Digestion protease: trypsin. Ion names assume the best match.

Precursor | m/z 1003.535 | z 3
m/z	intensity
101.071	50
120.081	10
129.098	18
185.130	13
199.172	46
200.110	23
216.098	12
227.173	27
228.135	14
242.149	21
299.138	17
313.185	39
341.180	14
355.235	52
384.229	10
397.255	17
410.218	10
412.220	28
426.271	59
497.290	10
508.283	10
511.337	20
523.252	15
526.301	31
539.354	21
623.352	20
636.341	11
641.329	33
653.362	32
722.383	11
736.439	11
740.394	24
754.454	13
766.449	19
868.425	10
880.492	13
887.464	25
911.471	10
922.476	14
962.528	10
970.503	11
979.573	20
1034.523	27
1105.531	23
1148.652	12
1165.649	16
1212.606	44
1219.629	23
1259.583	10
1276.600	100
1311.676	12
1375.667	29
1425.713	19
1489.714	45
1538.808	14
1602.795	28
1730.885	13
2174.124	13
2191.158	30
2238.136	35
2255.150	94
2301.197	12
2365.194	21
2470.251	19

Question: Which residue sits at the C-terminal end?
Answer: Lysine, K.

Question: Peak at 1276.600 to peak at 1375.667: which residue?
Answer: The interval measures 99.067 and matches valine (V), residue mass 99.068.

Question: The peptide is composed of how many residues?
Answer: Its length is 27 residues.

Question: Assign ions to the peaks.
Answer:
101.07 → imm. Q
120.08 → imm. F
185.13 → internal-AL
216.10 → internal-SQ
227.17 → b2
228.14 → internal-NL
242.15 → internal-LQ
313.19 → internal-LQA
355.24 → b3
397.26 → y3
412.22 → internal-PSNL
426.27 → b4
508.28 → y4-H2O
526.30 → y4
539.35 → b5
641.33 → y5
653.36 → internal-PSNLLQ
722.38 → y6-H2O
736.44 → b7-H2O
740.39 → y6
754.45 → b7
887.46 → y7
922.48 → y16 2+
970.50 → y17-NH3 2+
1105.53 → y9
1148.65 → b11-NH3
1165.65 → b11
1212.61 → y11-CH4SO
1259.58 → y11-NH3
1276.60 → y11
1311.68 → y12-CH4SO
1375.67 → y12
1425.71 → y13-CH4SO
1489.71 → y13
1602.80 → y14
1730.89 → y15
2191.16 → y20-CH4SO
2238.14 → y20-NH3
2255.15 → y20
2365.19 → y21-H2O
2470.25 → y22

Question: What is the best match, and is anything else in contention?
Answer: LLQALSQPSNLLQLNVGNAM[Oxidation]FVDEHLK, very high

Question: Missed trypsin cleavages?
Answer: Missed sites: 0.

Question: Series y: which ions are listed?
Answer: y3, y4, y5, y6, y7, y9, y11, y12, y13, y14, y15, y16, y20 and y22.

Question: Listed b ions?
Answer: b2, b3, b4, b5, b7 and b11.

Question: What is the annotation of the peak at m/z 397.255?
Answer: m/z 397.255 is identified as y3, representing the last 3 residues (HLK), charge 1+.